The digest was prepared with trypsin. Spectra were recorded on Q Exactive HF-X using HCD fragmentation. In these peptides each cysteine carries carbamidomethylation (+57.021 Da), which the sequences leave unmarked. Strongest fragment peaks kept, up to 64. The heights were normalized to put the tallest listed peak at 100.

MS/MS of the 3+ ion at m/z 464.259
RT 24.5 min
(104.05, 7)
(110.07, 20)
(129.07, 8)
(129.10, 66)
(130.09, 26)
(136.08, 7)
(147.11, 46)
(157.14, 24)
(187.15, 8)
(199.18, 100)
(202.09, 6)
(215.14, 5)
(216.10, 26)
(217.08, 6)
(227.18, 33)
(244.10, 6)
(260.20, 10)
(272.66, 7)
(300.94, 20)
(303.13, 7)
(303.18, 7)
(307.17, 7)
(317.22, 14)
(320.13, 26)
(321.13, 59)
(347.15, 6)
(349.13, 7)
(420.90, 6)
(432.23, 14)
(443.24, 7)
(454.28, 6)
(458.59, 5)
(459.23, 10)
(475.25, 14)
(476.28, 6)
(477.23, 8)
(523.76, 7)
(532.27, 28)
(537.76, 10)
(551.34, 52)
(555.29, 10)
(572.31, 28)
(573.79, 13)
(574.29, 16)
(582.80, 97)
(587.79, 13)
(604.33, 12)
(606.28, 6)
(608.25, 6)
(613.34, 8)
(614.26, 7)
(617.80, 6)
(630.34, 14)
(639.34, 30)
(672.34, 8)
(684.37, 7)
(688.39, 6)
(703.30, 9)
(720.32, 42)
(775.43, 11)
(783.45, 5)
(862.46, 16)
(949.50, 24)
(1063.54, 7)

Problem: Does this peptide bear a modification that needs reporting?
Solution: No, none to report.

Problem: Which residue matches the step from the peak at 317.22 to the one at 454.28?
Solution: The difference is 137.06, which corresponds to histidine (H), residue mass 137.06.

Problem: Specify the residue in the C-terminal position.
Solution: K (lysine).

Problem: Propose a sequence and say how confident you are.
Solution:
1. ILTNSSSHPHGIK, probability 0.99

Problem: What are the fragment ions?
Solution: [(147.11, "y1"), (260.20, "y2"), (317.22, "y3"), (454.28, "y4"), (551.34, "y5"), (688.39, "y6"), (775.43, "y7"), (862.46, "y8"), (949.50, "y9"), (475.25, "y9^2"), (1063.54, "y10"), (532.27, "y10^2"), (582.80, "y11^2"), (639.34, "y12^2"), (227.18, "b2"), (129.10, "y1-H2O"), (130.09, "y1-NH3"), (523.76, "y10-NH3^2"), (573.79, "y11-H2O^2"), (574.29, "y11-NH3^2"), (630.34, "y12-H2O^2"), (199.18, "a2"), (187.15, "internal LT-CO"), (202.09, "internal NS"), (215.14, "internal LT"), (216.10, "internal TN"), (303.13, "internal TNS"), (110.07, "immonium H")]

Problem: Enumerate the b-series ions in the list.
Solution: b2.

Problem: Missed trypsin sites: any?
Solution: No site was missed.